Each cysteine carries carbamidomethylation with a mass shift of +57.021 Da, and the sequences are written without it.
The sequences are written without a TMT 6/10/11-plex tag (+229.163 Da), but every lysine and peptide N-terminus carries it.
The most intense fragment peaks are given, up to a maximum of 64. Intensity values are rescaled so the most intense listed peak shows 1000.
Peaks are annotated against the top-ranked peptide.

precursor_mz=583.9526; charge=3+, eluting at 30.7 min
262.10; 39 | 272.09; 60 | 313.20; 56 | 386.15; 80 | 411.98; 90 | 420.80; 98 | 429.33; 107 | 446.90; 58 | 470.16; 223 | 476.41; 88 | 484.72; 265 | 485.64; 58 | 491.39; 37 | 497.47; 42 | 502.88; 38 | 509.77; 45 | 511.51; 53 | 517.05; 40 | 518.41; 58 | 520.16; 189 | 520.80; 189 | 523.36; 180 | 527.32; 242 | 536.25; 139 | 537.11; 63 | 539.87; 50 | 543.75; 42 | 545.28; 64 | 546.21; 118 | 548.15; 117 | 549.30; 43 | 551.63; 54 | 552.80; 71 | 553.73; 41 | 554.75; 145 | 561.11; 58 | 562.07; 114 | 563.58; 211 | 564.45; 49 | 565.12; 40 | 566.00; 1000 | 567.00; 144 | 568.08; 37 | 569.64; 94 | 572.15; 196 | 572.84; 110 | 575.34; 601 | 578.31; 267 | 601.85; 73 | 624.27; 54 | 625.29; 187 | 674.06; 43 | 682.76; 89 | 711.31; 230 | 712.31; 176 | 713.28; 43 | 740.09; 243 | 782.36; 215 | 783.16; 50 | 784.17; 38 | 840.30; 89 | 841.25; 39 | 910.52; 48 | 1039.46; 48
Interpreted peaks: 272.09 y2, 386.15 y3, 420.80 b5 2+, 484.72 b6 2+, 523.36 y4, 563.58 y10 2+ or b8 2+, 578.31 precursor-H2O 3+, 624.27 y5, 625.29 b3, 682.76 b10 2+, 711.31 y6, 740.09 b11 2+, 782.36 y7, 783.16 y7 isotope, 840.30 b5, 841.25 b5 isotope, 910.52 y8, 1039.46 b7
Interpretation: HEESQQASTHNPR
Assignment confidence: 0.99
Mods: only the fixed ones; Monoisotopic mass: 1748.8393 Da; Precursor mass error: -1.9 ppm; Explained intensity: 31%; Bond coverage: 8 of 12; Precursor neutral mass: 1748.836 Da; Order not shown by the fragments: H1-E3, S4-Q5, P12-R13

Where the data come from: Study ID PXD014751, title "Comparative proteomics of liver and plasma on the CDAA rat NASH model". Source organism: Rattus norvegicus. Sample details: strain: Han Wistar (RjHan:WI); time: 12 weeks on diet; diet: CDAA and CSAA animals mixed in one TMT plex. Proteins were digested with trypsin. Instrument: Orbitrap Fusion Lumos (fragmentation by CID). Fragment masses are of low resolution, good to about 0.5 m/z.